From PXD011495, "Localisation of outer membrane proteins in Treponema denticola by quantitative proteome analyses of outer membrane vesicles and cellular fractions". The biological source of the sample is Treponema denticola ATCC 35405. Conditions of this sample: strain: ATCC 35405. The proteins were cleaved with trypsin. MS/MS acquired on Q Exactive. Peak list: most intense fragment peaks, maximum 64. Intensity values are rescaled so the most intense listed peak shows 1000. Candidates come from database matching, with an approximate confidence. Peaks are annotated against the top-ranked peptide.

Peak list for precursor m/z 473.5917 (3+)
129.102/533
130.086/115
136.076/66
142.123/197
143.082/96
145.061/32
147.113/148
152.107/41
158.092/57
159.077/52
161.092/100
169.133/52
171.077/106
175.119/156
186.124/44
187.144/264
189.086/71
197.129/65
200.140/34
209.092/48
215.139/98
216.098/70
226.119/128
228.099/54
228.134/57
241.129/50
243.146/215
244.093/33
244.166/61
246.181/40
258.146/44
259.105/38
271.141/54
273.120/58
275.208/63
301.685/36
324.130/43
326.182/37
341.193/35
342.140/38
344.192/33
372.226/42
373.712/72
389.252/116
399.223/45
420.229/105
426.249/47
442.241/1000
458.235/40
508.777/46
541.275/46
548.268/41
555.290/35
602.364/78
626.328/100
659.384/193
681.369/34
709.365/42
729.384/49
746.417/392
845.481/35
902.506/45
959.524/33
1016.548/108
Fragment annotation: y1-18 at 129.10; y1-17 at 130.09; y1 at 147.11; a2 at 187.14; b2-18 at 197.13; b2 at 215.14; int. TGG at 216.10; int. SGGG at 259.11; int. GVN at 271.14; int. TGGG at 273.12; y2 at 275.21; y6^2 at 301.69; y3-17 at 372.23; y8^2 at 373.71; y3 at 389.25; y12^2 at 508.78; y6 at 602.36; y7 at 659.38; y8-17 at 729.38; y8 at 746.42; y9 at 845.48; y10 at 902.51; y11 at 959.52; y12 at 1016.55
Leading candidate: ITSTGGGVSGGGVNKK
Conf.: confident
Modified residues: none
Formula: C58H103N19O22
Matched intensity: 44%
Bond coverage: 11 of 15
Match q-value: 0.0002
Protein match: YD repeat protein (TDE_1558, Q73MF0)
Observed mass: 1417.753 Da
Order taken from the database: I1-T2, S3-T4, G11-V13